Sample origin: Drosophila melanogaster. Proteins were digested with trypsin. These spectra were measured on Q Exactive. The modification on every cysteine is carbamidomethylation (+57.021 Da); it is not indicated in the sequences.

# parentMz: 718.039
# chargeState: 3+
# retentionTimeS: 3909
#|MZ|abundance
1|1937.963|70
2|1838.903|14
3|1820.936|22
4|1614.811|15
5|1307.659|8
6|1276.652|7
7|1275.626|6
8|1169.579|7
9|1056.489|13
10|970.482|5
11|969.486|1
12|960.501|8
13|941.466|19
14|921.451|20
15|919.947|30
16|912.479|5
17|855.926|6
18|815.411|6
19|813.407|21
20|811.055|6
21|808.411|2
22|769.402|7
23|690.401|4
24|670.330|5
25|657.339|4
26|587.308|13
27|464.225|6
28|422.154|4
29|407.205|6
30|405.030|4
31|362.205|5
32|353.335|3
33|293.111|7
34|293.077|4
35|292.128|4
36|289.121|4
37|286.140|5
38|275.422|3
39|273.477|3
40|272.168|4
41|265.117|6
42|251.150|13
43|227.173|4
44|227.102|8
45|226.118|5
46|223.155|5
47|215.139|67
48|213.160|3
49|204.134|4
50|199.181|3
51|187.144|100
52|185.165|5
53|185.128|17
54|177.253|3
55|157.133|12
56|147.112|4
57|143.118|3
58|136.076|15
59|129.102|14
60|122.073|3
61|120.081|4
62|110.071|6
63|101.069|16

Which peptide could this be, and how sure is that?
TLVGAYQLHLN[+0.9840]GAPEGPAGTGK, 0.99

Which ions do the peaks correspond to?
187.144: a2 | 1937.963: y20 | 215.139: b2 | 919.947: y19^2 | 813.407: y9 | 941.466: y11 | 101.069: Imm-Q | 136.076: Imm-Y | 129.102: y1-H2O | 1838.903: y19 | 1056.489: y12 | 251.150: int LH | 587.308: y7 | 227.102: int PE | 1169.579: y13 | 855.926: y17^2 | 407.205: y9^2 | 110.071: Imm-H | 286.140: int LN[+0.9840]G | 223.155: int LH-CO | 362.205: y4 | 185.165: int LV-CO | 226.118: int GAP | 147.112: y1 | 204.134: y2 | 292.128: int YQ | 213.160: int LV | 969.486: y20^2